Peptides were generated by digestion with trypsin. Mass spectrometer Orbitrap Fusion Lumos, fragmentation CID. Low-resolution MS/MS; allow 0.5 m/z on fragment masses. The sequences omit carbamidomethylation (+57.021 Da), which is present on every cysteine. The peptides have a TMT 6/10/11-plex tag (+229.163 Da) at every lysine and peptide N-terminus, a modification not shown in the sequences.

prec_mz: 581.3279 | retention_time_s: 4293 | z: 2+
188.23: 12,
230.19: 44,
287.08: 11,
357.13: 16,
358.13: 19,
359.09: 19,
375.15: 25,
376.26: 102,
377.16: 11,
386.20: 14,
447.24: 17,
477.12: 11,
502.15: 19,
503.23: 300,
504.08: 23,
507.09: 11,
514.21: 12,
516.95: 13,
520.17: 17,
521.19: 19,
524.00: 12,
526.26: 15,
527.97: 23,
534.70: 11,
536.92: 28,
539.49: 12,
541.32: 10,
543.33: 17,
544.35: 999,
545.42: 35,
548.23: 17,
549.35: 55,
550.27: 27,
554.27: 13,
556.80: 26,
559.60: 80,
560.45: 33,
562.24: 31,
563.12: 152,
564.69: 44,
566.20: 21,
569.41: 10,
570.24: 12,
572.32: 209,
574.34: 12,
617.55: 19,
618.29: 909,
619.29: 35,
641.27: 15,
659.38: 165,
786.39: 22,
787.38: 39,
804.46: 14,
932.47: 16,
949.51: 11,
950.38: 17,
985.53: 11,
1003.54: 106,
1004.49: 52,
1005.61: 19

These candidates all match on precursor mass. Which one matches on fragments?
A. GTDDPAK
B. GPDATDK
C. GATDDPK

(A)

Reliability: very strong
Annotated peaks: 376.26 (y1), 377.16 (y1 iso1), 503.23 (b3), 504.08 (b3 iso1), 544.35 (y3), 545.42 (y3 iso1), 572.32 (precursor-H2O++), 618.29 (b4), 619.29 (b4 iso1), 659.38 (y4), 786.39 (b6)